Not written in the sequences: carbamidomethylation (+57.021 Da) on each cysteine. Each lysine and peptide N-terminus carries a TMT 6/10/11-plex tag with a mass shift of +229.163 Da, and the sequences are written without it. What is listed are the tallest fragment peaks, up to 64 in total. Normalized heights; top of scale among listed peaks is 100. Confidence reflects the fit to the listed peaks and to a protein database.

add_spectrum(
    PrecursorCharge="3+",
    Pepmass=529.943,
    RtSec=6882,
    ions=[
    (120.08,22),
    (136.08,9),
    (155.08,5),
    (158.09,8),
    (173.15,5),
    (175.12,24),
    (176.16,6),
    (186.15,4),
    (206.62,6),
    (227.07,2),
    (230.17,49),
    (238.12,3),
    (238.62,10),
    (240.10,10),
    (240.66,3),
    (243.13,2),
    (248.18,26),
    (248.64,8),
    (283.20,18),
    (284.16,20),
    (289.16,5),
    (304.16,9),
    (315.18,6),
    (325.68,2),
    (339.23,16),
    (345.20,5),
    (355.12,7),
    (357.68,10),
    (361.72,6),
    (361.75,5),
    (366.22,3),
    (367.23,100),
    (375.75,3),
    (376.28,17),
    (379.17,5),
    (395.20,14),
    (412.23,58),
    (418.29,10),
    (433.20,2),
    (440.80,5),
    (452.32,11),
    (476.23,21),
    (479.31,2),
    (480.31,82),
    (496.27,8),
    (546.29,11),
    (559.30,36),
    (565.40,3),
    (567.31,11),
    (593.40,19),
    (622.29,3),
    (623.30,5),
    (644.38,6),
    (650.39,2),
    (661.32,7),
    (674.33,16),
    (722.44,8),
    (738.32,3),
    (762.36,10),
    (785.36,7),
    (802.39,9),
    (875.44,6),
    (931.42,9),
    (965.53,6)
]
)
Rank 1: HLIEQDFPGM[Oxidation]R - 0.99
Modified residues: oxidation on M10
Theoretical neutral mass: 1586.8078 Da
Explained intensity: 66%
Backbone bonds with an ion: 9 of 10
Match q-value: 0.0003
Taxon: Homo sapiens
Assigned peaks:
- b1, 367.23
- b2, 480.31
- y4-CH4SO, 412.23
- whole tag, 230.17
- y5-CH4SO, 559.30
- y1, 175.12
- immonium F, 120.08
- y4, 476.23
- b3, 593.40
- a1, 339.23
- y6-CH4SO, 674.33
- a2, 452.32
- y4^2, 238.62
- y8-CH4SO, 931.42
- y7-CH4SO, 802.39
- y1-NH3, 158.09
- b4, 722.44
- b4^2, 361.72
- y3-CH4SO, 315.18
- y4-CH4SO^2, 206.62
- b6, 965.53
- PG internal, 155.08
- y3, 379.17
- y5, 623.30
- a3, 565.40
- y6, 738.32
- b2^2, 240.66
- IE internal, 243.13

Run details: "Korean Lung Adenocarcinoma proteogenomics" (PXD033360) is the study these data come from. Species: Homo sapiens. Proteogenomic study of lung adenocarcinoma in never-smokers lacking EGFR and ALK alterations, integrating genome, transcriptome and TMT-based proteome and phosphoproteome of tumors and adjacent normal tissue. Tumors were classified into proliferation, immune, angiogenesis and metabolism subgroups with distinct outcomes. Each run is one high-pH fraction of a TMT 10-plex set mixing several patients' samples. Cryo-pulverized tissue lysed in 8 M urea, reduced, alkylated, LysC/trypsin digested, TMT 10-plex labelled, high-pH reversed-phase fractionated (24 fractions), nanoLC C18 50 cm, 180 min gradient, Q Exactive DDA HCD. Sample conditions: material: lung tissue; clinical group: never-smoker lung adenocarcinoma without EGFR or ALK alteration; extract: tryptic peptides, high-pH reversed-phase fraction, global proteome; fraction: 11. Proteins were subjected to digestion with trypsin. The peptide ions were fragmented by HCD; the mass spectrometer was Q Exactive.